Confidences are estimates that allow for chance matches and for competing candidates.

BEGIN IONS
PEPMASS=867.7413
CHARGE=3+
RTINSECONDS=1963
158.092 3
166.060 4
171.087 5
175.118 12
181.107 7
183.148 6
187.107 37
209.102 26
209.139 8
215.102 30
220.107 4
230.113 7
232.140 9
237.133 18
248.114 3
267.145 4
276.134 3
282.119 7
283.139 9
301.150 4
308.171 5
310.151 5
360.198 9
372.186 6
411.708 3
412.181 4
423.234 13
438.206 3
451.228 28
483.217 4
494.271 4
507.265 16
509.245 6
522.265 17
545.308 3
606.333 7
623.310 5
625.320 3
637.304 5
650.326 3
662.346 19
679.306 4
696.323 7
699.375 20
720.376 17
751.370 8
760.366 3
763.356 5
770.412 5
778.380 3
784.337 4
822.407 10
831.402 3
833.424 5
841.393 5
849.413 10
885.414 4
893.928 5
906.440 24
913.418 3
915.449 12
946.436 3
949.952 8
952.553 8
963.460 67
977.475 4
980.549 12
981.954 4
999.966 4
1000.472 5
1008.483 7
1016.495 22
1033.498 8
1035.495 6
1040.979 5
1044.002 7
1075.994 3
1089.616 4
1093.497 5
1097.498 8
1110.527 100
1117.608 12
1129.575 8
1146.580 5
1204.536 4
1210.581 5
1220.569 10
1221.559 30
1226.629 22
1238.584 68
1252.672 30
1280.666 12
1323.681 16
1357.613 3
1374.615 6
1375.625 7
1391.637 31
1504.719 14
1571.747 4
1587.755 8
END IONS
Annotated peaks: 175.12 is y_1, 232.14 is y_2, 360.20 is y_3, 507.27 is y_4, 606.33 is y_5, 720.38 is y_6, 849.41 is y_7, 906.44 is y_8, 963.46 is y_9, 1110.53 is y_10, 1238.58 is y_11, 1391.64 is y_12, 696.32 is y_12 2+, 1504.72 is y_13, 1075.99 is y_19 2+, 763.36 is y_20 3+, 215.10 is b_2, 451.23 is b_4, 522.27 is b_5, 623.31 is b_6, 751.37 is b_7, 822.41 is b_8, 411.71 is b_8 2+, 1097.50 is b_10, 1210.58 is b_11, 158.09 is y_1-NH3, 831.40 is y_7-H2O, 946.44 is y_9-NH3, 1093.50 is y_10-NH3, 1220.57 is y_11-H2O, 1221.56 is y_11-NH3, 1374.62 is y_12-NH3, 1587.76 is y_14-CH4SO, 1044.00 is y_19-CH4SO 2+, 1033.50 is b_10-CH4SO, 1146.58 is b_11-CH4SO, 187.11 is a_2, 423.23 is a_4, 494.27 is a_5, 181.11 is int(HA-CO), 209.10 is int(HA), 209.14 is int(VH-CO), 230.11 is int(TQ), 237.13 is int(VH), 267.15 is int(LH(+15.99)), 276.13 is int(QF), 282.12 is int(H(+15.99)Q), 283.14 is int(ATQ-H2O), 301.15 is int(ATQ), 308.17 is int(VHA), 310.15 is int(HAT), 372.19 is int(ATQA), 438.21 is int(HATQ), 1375.63 is y_12-NH3 M+1
Assignment: DVVHATQAQM(+15.99)LH(+15.99)QFGGENVFQGR
Estimated probability: 90%
Also possible: none in contention
Mods: oxidation on M10 and oxidation on H12
Mass error: -6.5 ppm
Intensity explained: 69%
Bonds covered: 20 of 22
Species: Flavobacterium johnsoniae
Residues the ladder does not order: D1-V2, Q9-M10

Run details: Sample origin: Flavobacterium johnsoniae UW101. Recorded for this sample: strain: UW101; material: soluble fraction; extract: SDS-PAGE gel bands, trypsin digest. Enzyme used for proteolysis: trypsin. Instrument of acquisition: Orbitrap Fusion Lumos.